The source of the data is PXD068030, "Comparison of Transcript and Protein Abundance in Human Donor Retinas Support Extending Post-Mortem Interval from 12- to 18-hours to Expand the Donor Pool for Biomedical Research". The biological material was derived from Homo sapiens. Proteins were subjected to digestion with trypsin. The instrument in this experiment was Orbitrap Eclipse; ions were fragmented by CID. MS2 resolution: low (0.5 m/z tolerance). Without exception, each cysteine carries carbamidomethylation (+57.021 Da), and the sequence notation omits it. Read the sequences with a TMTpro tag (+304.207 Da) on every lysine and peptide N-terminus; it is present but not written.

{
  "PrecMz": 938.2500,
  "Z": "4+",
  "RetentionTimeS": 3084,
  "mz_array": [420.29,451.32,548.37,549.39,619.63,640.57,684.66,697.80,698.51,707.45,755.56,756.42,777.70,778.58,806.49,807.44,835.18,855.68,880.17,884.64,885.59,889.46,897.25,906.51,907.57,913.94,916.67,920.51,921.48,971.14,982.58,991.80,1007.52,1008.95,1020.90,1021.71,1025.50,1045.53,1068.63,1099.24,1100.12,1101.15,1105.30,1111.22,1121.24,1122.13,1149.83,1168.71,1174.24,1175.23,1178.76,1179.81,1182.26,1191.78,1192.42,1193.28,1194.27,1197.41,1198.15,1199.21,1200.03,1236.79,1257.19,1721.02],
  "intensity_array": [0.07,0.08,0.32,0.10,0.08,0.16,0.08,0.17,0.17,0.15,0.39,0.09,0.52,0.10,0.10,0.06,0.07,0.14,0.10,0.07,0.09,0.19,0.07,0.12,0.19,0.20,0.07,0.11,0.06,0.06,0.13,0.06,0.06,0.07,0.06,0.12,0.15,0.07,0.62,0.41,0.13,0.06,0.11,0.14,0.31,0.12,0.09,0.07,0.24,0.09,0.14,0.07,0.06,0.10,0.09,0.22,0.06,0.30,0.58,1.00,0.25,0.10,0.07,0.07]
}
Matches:
1) DQALKDDDAETGLTDGEEKEEPK - 99%
Theoretical neutral mass: 3748.9637 Da
Error: +1.9 ppm
Explained intensity: 40%
Bond coverage: 12 of 22
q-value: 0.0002
Organism: Homo sapiens
Measured neutral mass: 3748.971 Da
Residues whose order the peaks leave open: Q2-D6, A9-E10, T11-L13, G16-E17, E18-K19, E21-P22
Labelled peaks:
* 420.29 = b1
* 451.32 = y1
* 548.37 = y2 or b2
* 640.57 = b6(2+)
* 684.66 = y6(2+)
* 697.80 = b7(2+)
* 755.56 = b8(2+)
* 777.70 = y8(2+)
* 806.49 = y4
* 807.44 = y4+i
* 835.18 = y9(2+)
* 855.68 = b10(2+)
* 885.59 = y10(2+)
* 1020.90 = y13(2+)
* 1025.50 = b20(3+)
* 1068.63 = y21(3+) or b21(3+)
* 1099.24 = b15(2+)
* 1111.22 = y22(3+)
* 1121.24 = y15(2+)
* 1178.76 = y16(2+)
* 1192.42 = b17(2+)